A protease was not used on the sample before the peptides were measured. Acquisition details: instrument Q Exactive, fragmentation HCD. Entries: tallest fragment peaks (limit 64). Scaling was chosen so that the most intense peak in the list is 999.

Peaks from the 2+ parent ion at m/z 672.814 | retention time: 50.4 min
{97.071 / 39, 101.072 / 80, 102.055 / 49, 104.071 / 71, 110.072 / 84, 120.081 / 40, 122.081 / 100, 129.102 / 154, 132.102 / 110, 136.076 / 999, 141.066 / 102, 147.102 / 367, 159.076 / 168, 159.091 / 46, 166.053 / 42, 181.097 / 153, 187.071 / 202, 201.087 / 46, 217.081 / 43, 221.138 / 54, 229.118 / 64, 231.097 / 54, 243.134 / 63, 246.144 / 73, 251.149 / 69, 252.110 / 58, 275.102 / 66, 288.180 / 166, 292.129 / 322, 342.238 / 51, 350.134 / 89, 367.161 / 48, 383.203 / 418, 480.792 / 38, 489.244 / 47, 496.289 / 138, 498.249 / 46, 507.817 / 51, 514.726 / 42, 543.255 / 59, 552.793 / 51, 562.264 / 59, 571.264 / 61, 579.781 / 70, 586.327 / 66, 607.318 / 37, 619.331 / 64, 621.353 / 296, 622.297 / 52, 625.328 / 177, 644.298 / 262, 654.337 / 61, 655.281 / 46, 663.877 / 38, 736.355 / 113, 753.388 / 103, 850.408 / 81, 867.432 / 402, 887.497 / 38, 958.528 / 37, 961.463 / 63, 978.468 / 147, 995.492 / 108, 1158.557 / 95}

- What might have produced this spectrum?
  GEYQNQEIHNL
Assignment confidence: very strong

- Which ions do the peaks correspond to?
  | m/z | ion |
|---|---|
| 136.076 | Imm-Y |
| 383.203 | y3 |
| 867.432 | y7 |
| 292.129 | int YQ |
| 644.298 | y10++ |
| 187.071 | b2 |
| 625.328 | y5 |
| 159.076 | a2 |
| 978.468 | y8-NH3 |
| 496.289 | y4 |
| 736.355 | y6-NH3 |
| 132.102 | y1 |
| 995.492 | y8 |
| 753.388 | y6 |
| 1158.557 | y9 |
| 350.134 | b3 |
| 110.072 | Imm-H |
| 850.408 | y7-NH3 |
| 101.072 | Imm-Q |
| 246.144 | y2 |
| 579.781 | y9++ |
| 251.149 | int IH |
| 229.118 | y2-NH3 |
| 243.134 | int EI |
| 571.264 | y9-NH3++ |
| 252.110 | int HN |
| 102.055 | Imm-E |
| 489.244 | y8-H2O++ |
| 498.249 | y8++ |
| 607.318 | y5-H2O |

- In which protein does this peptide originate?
  Ribosome biogenesis protein BMS1 homolog (BMS1, Q14692), residues 225 to 235.

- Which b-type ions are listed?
  b2 and b3.

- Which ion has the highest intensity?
  The peak at m/z 136.076 is Imm-Y: the immonium ion of tyrosine.